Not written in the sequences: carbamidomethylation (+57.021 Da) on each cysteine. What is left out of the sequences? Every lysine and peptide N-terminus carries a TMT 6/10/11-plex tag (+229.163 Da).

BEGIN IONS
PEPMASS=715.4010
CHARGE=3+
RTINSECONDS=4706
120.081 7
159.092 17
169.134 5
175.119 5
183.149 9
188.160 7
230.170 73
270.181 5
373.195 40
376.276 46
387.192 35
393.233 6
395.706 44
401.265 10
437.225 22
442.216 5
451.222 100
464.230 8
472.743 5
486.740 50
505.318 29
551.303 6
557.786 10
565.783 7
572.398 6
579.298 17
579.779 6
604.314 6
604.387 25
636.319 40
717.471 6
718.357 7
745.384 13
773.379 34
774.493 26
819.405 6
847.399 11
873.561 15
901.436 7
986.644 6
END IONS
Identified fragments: {"Imm-W": 159.092, "tag ion": 230.170, "IVG internal": 270.181, "y1": 376.276, "b5^2+": 387.192, "b1": 393.233, "b6-H2O^2+": 442.216, "b6^2+": 451.222, "b7^2+": 486.740, "y2": 505.318, "a3": 551.303, "b3": 579.298, "b8^2+": 579.779, "y3": 604.387, "b4": 636.319, "y4": 717.471, "a5": 745.384, "b5": 773.379, "y5": 774.493, "y6": 873.561, "b6": 901.436, "y7": 986.644}
Suggested sequence: YGEGHQAWIVGIVEK (confidence 99%)
Modifications: only the fixed ones
Molecular formula: C94[13C]8H156N22[15N]2O26
Monoisotopic mass: 2143.1832 Da
Precursor mass error: -0.9 ppm
Cleavages seen: 13 of 14
Measured neutral mass: 2143.181 Da

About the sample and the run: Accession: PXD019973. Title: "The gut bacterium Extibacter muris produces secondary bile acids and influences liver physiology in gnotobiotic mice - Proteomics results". Derived from Mus musculus. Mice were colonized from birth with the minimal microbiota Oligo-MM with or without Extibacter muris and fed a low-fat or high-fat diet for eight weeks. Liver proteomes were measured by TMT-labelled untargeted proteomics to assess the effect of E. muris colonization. Experimental condition: material: liver. enzyme=trypsin. Spectra from Q Exactive HF.